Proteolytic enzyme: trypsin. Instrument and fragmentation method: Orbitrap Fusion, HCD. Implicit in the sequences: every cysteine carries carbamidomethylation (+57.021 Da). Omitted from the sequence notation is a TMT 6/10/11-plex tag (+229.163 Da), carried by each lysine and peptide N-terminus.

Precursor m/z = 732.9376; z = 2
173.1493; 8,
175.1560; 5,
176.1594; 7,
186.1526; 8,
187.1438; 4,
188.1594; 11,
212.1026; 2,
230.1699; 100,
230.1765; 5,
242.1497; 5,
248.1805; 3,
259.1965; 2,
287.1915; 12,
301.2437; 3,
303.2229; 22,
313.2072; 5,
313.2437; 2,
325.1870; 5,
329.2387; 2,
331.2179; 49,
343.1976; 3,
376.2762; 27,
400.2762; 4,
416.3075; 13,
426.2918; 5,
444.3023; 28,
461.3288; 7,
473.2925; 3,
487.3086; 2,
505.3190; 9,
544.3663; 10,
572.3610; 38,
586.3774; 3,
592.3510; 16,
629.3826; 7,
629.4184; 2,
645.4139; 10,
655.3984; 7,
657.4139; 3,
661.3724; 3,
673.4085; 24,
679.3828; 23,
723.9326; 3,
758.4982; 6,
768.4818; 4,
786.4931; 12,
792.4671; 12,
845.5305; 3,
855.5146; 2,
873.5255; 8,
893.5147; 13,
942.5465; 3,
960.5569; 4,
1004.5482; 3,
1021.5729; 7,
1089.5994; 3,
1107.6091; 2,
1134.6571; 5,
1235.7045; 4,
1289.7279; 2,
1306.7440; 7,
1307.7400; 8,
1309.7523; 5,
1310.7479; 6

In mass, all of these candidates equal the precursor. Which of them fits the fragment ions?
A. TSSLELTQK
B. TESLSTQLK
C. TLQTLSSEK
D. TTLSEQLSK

Final answer: C, TLQTLSSEK.

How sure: firm
Explained peaks: [(230.17, "cleaved tag"), (242.15, "internal-LQ"), (303.22, "a1"), (325.19, "internal-LQT-H2O"), (331.22, "b1"), (343.20, "internal-LQT"), (376.28, "y1"), (416.31, "a2"), (426.29, "b2-H2O"), (444.30, "b2"), (487.31, "y2-H2O"), (505.32, "y2"), (544.37, "a3"), (572.36, "b3"), (592.35, "y3"), (645.41, "a4"), (655.40, "b4-H2O"), (661.37, "y4-H2O"), (673.41, "b4"), (679.38, "y4"), (723.93, "parent-H2O(2+)"), (758.50, "a5"), (768.48, "b5-H2O"), (786.49, "b5"), (792.47, "y5"), (845.53, "a6"), (855.51, "b6-H2O"), (873.53, "b6"), (893.51, "y6"), (942.55, "b7-H2O"), (960.56, "b7"), (1004.55, "y7-NH3"), (1021.57, "y7"), (1089.60, "b8"), (1134.66, "y8")]